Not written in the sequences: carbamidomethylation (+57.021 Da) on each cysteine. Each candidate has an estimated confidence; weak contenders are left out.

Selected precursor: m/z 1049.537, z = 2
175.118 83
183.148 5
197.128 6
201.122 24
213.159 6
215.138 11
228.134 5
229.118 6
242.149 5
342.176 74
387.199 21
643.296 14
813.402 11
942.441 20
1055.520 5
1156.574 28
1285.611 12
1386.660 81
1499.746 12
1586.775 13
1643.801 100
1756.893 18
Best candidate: VNQIGSLTETLEAVEMAHR, 99%
Modified residues: none | Molecular formula: C88H148N26O31S | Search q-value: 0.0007 | Stretches of unproven order: V1-Q3, A13-V14, E15-H18
Identified fragments:
175.118 83 y1
183.148 5 unassigned
197.128 6 internal-LT-H2O
201.122 24 internal-SL
213.159 6 unassigned
215.138 11 internal-LT
228.134 5 unassigned
229.118 6 internal-VE
242.149 5 internal-QI
342.176 74 b3
387.199 21 unassigned
643.296 14 y5
813.402 11 y7
942.441 20 y8
1055.520 5 y9
1156.574 28 y10
1285.611 12 y11
1386.660 81 y12
1499.746 12 y13
1586.775 13 y14
1643.801 100 y15
1756.893 18 y16

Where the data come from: Recorded for this sample: organism: Homo sapiens; material: dental calculus (ancient). The digest was prepared with trypsin. The mass spectrometer used for acquisition was Q Exactive HF.